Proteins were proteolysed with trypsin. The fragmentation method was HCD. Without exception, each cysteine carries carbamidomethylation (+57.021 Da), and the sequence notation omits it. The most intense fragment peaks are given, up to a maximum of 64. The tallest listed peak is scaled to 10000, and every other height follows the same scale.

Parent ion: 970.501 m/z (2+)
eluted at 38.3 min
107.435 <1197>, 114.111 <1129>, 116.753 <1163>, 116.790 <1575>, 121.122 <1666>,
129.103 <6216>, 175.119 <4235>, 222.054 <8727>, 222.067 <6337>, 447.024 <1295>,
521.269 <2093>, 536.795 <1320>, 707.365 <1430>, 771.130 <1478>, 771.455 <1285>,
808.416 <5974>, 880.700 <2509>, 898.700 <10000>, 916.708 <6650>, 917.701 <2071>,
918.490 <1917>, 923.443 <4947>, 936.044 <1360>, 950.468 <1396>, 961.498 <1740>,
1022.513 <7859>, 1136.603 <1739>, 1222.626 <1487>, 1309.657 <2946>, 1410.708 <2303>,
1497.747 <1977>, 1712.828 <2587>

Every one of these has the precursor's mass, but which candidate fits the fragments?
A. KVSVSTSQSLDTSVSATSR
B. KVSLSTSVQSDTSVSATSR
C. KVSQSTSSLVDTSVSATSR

The answer is C. Counting the matched b and y ions gives 6 for A, 6 for B and 12 for C.

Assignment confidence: very high, 99%
Explained peaks: 175.12 -> y1 | 521.27 -> y5 | 707.37 -> y7 | 808.42 -> y8 | 918.49 -> b9 | 923.44 -> y9 | 961.50 -> prec-18^2 | 1022.51 -> y10 | 1222.63 -> y12 | 1309.66 -> y13 | 1410.71 -> y14 | 1497.75 -> y15 | 1712.83 -> y17